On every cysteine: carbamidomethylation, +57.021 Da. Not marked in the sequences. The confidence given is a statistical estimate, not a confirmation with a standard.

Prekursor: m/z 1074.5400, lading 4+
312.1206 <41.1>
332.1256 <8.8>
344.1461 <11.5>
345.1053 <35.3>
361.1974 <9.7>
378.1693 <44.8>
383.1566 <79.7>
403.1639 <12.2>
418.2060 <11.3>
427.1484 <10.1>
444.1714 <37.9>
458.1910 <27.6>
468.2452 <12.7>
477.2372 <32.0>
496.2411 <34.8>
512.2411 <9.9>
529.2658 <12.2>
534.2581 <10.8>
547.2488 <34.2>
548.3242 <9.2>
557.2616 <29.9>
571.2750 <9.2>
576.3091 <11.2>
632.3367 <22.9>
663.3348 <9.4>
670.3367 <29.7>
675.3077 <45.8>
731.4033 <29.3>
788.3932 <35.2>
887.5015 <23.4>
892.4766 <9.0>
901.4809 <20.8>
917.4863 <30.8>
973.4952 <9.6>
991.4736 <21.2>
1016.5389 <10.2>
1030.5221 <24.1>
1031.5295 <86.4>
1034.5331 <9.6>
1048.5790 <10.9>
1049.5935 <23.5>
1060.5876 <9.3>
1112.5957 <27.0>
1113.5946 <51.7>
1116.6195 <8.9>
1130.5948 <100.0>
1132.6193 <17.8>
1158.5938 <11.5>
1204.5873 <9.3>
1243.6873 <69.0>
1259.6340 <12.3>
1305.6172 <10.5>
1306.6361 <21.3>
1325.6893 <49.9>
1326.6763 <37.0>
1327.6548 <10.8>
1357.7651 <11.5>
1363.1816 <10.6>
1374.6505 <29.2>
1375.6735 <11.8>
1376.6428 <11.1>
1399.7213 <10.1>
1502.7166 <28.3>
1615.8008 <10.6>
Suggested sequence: [Acetyl]-VTGLLSQSDSKSSKLTKDFSALESQLQDTQELLQEENR
Match probability: 0.90
PTMs: acetylation on the N-terminus | Molecular formula: C181H300N50O70 | Calculated mass: 4294.1452 Da | Intensity explained: 16% | Bonds covered: 10 of 37 | Measured neutral mass: 4294.131 Da | Order not fixed by the main ion series: V1-K11, S12-Q25, T29-E31, E36-R38
Fragment matches:
312.1206 <41.1> (unknown)
332.1256 <8.8> (unknown)
344.1461 <11.5> (unknown)
345.1053 <35.3> (unknown)
361.1974 <9.7> (unknown)
378.1693 <44.8> (unknown)
383.1566 <79.7> (unknown)
403.1639 <12.2> (unknown)
418.2060 <11.3> (y3)
427.1484 <10.1> (unknown)
444.1714 <37.9> (unknown)
458.1910 <27.6> (unknown)
468.2452 <12.7> (unknown)
477.2372 <32.0> (unknown)
496.2411 <34.8> (unknown)
512.2411 <9.9> (unknown)
529.2658 <12.2> (unknown)
534.2581 <10.8> (unknown)
547.2488 <34.2> (y4)
548.3242 <9.2> (unknown)
557.2616 <29.9> (unknown)
571.2750 <9.2> (y9-NH3²⁺)
576.3091 <11.2> (unknown)
632.3367 <22.9> (unknown)
663.3348 <9.4> (unknown)
670.3367 <29.7> (unknown)
675.3077 <45.8> (y5)
731.4033 <29.3> (unknown)
788.3932 <35.2> (y6)
887.5015 <23.4> (unknown)
892.4766 <9.0> (unknown)
901.4809 <20.8> (y7)
917.4863 <30.8> (unknown)
973.4952 <9.6> (unknown)
991.4736 <21.2> (unknown)
1016.5389 <10.2> (unknown)
1030.5221 <24.1> (unknown)
1031.5295 <86.4> (unknown)
1034.5331 <9.6> (unknown)
1048.5790 <10.9> (unknown)
1049.5935 <23.5> (unknown)
1060.5876 <9.3> (unknown)
1112.5957 <27.0> (unknown)
1113.5946 <51.7> (unknown)
1116.6195 <8.9> (unknown)
1130.5948 <100.0> (unknown)
1132.6193 <17.8> (unknown)
1158.5938 <11.5> (b11)
1204.5873 <9.3> (unknown)
1243.6873 <69.0> (unknown)
1259.6340 <12.3> (y10)
1305.6172 <10.5> (unknown)
1306.6361 <21.3> (unknown)
1325.6893 <49.9> (unknown)
1326.6763 <37.0> (unknown)
1327.6548 <10.8> (unknown)
1357.7651 <11.5> (unknown)
1363.1816 <10.6> (unknown)
1374.6505 <29.2> (y11)
1375.6735 <11.8> (unknown)
1376.6428 <11.1> (unknown)
1399.7213 <10.1> (unknown)
1502.7166 <28.3> (y12)
1615.8008 <10.6> (y13)

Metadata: The sample originates from Homo sapiens. Sample conditions: material: colon mucosa biopsy (sigmoid); clinical group: healthy control; method: nanoLC C18, Q Exactive Plus, positive DDA, label-free. MS/MS fragmentation: HCD.